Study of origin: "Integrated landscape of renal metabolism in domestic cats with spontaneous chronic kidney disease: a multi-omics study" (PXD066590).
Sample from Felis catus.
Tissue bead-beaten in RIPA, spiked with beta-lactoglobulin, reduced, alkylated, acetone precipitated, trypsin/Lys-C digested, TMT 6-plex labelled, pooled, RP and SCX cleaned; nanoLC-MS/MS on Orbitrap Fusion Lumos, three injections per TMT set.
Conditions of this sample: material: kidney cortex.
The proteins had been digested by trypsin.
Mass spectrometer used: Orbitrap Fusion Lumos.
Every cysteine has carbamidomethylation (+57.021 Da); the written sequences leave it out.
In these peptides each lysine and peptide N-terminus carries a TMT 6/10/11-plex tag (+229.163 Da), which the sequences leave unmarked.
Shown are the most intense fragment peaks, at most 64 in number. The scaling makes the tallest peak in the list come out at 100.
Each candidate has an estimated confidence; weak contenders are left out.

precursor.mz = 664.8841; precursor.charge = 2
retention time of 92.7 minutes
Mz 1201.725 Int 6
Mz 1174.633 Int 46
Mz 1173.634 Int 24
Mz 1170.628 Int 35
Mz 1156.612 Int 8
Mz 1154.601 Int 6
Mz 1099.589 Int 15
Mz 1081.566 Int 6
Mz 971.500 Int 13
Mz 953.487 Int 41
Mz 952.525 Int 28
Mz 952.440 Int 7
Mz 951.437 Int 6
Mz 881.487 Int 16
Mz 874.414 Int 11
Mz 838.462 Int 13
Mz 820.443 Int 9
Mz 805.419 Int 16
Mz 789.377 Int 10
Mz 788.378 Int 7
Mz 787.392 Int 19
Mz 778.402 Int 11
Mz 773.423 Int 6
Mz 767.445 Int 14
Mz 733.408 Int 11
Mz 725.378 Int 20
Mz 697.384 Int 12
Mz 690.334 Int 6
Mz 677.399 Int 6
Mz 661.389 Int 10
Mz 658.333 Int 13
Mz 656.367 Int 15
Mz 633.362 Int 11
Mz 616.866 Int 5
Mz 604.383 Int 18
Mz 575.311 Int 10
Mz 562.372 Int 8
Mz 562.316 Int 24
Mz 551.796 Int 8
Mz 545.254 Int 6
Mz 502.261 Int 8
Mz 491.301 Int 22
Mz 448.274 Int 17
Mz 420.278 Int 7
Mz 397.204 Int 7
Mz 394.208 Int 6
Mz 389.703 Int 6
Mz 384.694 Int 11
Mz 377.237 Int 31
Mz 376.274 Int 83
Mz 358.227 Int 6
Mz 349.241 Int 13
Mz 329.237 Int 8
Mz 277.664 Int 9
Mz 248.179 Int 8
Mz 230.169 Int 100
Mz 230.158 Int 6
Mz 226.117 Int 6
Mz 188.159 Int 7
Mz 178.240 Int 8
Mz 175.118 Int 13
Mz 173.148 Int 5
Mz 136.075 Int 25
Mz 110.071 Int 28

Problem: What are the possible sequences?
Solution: FANYIDK (confidence 0.99)

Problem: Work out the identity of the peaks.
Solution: 136.08 = imm. Y, 230.17 = whole tag, 349.24 = a1, 376.27 = y1, 377.24 = b1, 420.28 = a2, 448.27 = b2, 491.30 = y2, 562.32 = b3, 604.38 = y3, 656.37 = p-NH3(2+), 697.38 = a4, 725.38 = b4, 767.45 = y4, 820.44 = b5-H2O, 838.46 = b5, 881.49 = y5, 952.53 = y6, 953.49 = b6

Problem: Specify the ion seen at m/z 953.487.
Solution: That's b6 at m/z 953.487, in other words the first 6 residues (FANYID), charge 1+.

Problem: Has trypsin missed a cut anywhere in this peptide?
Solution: No missed sites.

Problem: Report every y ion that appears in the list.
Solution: y1, y2, y3, y4, y5 and y6.